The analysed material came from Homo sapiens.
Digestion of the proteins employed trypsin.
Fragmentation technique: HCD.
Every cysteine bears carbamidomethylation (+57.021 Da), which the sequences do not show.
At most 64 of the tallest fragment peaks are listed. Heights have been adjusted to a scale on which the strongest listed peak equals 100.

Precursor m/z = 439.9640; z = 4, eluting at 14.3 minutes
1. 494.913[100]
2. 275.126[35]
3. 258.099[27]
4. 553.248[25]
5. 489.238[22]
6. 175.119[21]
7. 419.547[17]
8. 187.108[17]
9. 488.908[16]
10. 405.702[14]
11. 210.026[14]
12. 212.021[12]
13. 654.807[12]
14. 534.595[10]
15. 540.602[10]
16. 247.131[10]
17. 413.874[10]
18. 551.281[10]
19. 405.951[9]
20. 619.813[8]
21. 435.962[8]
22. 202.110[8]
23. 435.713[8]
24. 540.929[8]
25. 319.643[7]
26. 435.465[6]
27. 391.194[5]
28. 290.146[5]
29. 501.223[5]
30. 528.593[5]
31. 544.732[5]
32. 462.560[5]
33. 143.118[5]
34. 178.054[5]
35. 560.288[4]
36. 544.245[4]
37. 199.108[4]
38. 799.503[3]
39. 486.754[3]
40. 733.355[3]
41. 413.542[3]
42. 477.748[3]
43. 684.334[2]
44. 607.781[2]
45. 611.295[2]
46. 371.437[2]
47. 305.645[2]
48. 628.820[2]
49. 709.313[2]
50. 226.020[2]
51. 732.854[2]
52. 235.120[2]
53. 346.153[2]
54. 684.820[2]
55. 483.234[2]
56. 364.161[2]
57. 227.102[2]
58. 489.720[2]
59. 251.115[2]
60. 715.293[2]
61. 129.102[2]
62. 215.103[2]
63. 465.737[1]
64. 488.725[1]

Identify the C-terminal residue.
Arginine, symbol R.

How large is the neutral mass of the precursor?
A neutral mass of 1755.827 Da follows from (m/z − 1.00728) × 4.

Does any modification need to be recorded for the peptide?
No, none.

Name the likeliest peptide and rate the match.
HHPEHFSGRPREDR
P(correct): 99%

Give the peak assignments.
{"y1": 175.119, "int PE-CO": 199.108, "int PE": 227.102, "int HP": 235.120, "a2": 247.131, "b4++": 251.115, "b2": 275.126, "y2": 290.146, "b5++": 319.643, "int HPE-H2O": 346.153, "int HPE": 364.161, "y12++++": 371.437, "y13++++": 405.702, "y13++++ iso1": 405.951, "y10+++": 419.547, "precursor-H2O++++": 435.465, "precursor-NH3++++": 435.713, "precursor-NH3++++ iso1": 435.962, "y11+++": 462.560, "y8-H2O++": 477.748, "y8++": 486.754, "y12+++": 494.913, "b4": 501.223, "y13+++": 540.602, "y9-H2O++": 551.281, "y9++": 560.288, "y10-H2O++": 619.813, "y10++": 628.820, "y11-H2O++": 684.334, "y11-NH3++": 684.820, "y12-H2O++": 732.854, "y12-NH3++": 733.355}